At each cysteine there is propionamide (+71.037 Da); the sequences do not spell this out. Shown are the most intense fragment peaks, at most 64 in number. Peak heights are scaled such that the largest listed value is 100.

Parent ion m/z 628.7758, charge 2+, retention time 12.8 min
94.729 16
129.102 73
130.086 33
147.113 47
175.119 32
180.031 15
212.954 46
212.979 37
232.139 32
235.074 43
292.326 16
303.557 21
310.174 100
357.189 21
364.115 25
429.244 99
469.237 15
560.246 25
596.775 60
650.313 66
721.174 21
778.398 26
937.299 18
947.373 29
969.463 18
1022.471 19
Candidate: M[+15.9949]SEDKPQDYK (confident, 99%)
Modified residues: oxidation on M1 | Chemical formula: C52H81N13O21S | Monoisotopic mass: 1255.5391 Da | Precursor mass error: -1.6 ppm | Explained intensity: 56% | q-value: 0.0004 | Protein: Catenin beta-1 (CTNNB1, Q0VCX4) | Residues: 662-671 | Order not shown by the fragments: M1-S2, P6-D8
Assignments: y1-H2O = 129.102 | y1-NH3 = 130.086 | y1 = 147.113 | b2 = 235.074 | y2 = 310.174 | b3 = 364.115 | int. DKPQ = 469.237 | parent-CH4SO++ = 596.775 | y5 = 650.313 | y6 = 778.398 | b8 = 947.373 | y8 = 1022.471

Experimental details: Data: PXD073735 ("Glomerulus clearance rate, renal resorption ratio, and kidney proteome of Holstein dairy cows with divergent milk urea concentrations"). Material from Bos taurus was analysed. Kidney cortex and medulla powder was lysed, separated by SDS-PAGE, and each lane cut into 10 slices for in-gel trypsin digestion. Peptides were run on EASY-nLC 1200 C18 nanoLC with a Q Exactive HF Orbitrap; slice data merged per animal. Sample details: strain: German Holstein; material: kidney cortex and medulla; medium: total mixed ration, 15% crude protein. Digestion was done with trypsin. The spectra were recorded on Q Exactive HF.